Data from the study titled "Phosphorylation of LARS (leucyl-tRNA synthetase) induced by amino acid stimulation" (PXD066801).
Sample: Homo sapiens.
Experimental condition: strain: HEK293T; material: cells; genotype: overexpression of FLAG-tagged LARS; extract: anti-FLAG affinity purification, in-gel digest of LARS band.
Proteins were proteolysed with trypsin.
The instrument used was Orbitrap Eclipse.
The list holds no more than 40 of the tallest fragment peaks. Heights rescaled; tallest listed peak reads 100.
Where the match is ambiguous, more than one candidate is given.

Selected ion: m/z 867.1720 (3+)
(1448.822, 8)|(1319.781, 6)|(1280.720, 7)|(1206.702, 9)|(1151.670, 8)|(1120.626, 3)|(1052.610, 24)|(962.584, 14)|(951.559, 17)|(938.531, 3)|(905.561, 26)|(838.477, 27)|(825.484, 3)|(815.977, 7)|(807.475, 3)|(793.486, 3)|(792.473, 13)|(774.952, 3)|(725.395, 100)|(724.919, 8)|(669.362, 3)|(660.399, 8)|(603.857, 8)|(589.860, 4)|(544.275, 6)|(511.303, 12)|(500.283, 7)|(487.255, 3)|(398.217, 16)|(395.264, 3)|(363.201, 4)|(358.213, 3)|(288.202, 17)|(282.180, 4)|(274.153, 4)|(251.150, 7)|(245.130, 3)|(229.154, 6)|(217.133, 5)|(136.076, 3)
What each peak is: y2 +LR (288.20), y4 +PD (500.28), y6 +PQ (725.40), y6^2 (363.20), y7 +I (838.48), y8 +L (951.56), y9 +T (1052.61), y10 +V (1151.67), y11 +E (1280.72), b2 +LH (251.15), b3 +F (398.22), b4 +I (511.30), b7 +PAL (792.47), b8 +I (905.56), b9 +G (962.58), b11 +PF (1206.70), b11^2 (603.86), b12 +L (1319.78), b12^2 (660.40), b13 +E (1448.82), b13^2 (724.92), b15-H2O^2 (815.98), internal PF-CO (217.13), internal PF (245.13), internal IPA (282.18), internal FIP (358.21), internal IPAL (395.26), internal PFLE (487.26)
Sequences that fit:
1. LHFIPALIGPFLEVTLIPQPDLR (near certain, 99%)
Modifications: none
Elemental formula: C126H199N29O30
Precursor mass error: +0.2 ppm
Matched intensity: 90%
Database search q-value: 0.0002
Protein match: Dedicator of cytokinesis protein 4 (DOCK4, Q8N1I0)
Location: 1060-1082
Measured neutral mass: 2598.494 Da